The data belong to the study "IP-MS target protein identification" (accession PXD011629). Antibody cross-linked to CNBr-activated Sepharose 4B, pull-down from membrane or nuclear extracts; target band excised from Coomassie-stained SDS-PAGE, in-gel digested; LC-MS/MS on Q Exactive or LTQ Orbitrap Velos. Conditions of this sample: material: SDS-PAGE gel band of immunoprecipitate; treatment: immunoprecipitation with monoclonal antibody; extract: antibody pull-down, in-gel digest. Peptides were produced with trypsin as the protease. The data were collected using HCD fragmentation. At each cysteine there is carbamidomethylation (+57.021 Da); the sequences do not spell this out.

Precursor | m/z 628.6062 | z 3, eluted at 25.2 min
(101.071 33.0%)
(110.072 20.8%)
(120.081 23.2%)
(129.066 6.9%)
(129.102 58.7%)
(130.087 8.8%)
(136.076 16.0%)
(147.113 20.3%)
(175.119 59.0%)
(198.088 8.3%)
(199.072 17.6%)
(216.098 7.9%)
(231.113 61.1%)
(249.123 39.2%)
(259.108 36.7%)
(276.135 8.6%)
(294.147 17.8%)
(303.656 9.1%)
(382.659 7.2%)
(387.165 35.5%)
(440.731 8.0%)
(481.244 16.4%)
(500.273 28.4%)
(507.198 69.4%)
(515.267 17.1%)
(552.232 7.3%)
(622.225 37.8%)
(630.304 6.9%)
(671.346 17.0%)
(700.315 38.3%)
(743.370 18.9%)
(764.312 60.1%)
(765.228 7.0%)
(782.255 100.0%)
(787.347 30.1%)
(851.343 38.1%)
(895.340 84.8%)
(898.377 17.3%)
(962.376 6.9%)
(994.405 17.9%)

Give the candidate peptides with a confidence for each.
* KKGDAENM(ox)VLCDGCDR, 99%

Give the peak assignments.
m/z 129.102: b2++
m/z 175.119: y1
m/z 507.198: y4
m/z 622.225: y5
m/z 743.370: b7
m/z 765.228: y6-NH3
m/z 782.255: y6
m/z 895.340: y7
m/z 994.405: y8